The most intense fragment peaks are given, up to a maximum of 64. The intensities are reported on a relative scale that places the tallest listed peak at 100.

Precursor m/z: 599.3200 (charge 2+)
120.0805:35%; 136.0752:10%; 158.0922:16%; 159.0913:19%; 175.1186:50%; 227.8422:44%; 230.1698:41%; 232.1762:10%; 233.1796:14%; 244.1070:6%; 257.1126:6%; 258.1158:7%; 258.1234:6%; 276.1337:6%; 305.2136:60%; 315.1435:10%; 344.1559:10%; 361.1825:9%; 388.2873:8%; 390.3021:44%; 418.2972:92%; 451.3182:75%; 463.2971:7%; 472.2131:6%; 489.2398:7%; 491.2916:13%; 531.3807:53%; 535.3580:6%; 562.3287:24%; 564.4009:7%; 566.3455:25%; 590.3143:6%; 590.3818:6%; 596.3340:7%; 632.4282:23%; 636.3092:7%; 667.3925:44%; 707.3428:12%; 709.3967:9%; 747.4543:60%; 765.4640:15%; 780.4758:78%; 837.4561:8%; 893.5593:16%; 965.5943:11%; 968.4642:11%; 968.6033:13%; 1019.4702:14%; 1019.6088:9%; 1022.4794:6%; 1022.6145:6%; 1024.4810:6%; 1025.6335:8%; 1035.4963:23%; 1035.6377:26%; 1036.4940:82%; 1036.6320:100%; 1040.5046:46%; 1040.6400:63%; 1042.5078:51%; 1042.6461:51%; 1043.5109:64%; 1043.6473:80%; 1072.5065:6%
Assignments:
| m/z | ion |
|---|---|
| 175.1186 | y1 +R |
| 361.1825 | y3 +GE |
| 489.2398 | y4 +Q |
| 636.3092 | y5 +F |
| 707.3428 | y6 +A |
| 491.2916 | b1 +[+304.2071]-W |
| 562.3287 | b2 +A |
| 709.3967 | b3 +F |
| 837.4561 | b4 +Q |
| 158.0922 | y1-NH3 |
| 344.1559 | y3-NH3 |
| 472.2131 | y4-NH3 |
| 463.2971 | a1 |
| 590.3143 | prec-H2O^2 |
| 120.0805 | F immonium |
| 159.0913 | W immonium |
| 305.2136 | cleaved tag |
Peptide: [+304.2071]-WAFQGER (confidence 90%)
Molecular formula: C49[13C]7H81N13[15N]2O14
Calculated mass: 1196.6263 Da
Error: -0.7 ppm
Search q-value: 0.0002
From protein: Mevalonate kinase (MVK, Q03426)
Protein positions: 188-194
Organism: Homo sapiens
Order not fixed by the main ion series: G5-E6

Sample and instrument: Sample organism: Homo sapiens. Sample conditions: method: TMTpro 18-plex, Orbitrap HCD MS2. The proteins underwent trypsin digestion. MS/MS fragmentation: HCD.